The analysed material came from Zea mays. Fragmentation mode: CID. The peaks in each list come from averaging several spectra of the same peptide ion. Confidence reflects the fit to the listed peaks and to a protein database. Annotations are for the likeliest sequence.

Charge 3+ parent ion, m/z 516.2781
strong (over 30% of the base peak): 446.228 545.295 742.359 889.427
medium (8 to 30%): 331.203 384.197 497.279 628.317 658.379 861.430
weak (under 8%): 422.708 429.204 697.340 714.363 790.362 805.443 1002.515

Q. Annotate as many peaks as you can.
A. 331.203: y3, 384.197: b3, 429.204: y4-NH3, 446.228: y4, 497.279: b4, 545.295: y5, 628.317: b5, 658.379: y6, 714.363: a6, 742.359: b6, 805.443: y7, 861.430: a7, 889.427: b7, 1002.515: b8

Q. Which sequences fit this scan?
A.
1) VFHLMNFLVN[+0.9840]GVR, 0.99

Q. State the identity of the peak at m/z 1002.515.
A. m/z 1002.515: b8, the first 8 residues (VFHLMNFL), charge 1+.

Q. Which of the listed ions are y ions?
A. y3, y4, y5, y6 and y7.

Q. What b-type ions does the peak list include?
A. b3, b4, b5, b6, b7 and b8.